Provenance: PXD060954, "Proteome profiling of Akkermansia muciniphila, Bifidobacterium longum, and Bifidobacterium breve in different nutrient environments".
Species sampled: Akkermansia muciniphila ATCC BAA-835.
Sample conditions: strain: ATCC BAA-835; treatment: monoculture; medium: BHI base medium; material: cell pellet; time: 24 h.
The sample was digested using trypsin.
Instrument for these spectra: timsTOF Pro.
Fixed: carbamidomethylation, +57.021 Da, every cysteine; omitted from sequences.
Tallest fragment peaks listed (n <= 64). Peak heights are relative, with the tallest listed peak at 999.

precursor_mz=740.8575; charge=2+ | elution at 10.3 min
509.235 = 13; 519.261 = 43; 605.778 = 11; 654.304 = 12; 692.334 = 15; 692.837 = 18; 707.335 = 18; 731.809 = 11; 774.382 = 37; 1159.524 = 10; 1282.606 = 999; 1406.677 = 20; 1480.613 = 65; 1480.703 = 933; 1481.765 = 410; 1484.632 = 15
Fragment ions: 519.261 = y5, 774.382 = y8 +PSA, 1282.606 = y13, 692.334 = y14++ +T, 707.335 = b7, 1480.703 = prec, 509.235 = internal-PPNAE, 692.837 = y14++ M+1
Likeliest peptide: PTPPNAEPSAPGSMK
Reliability: 80%
Next best: none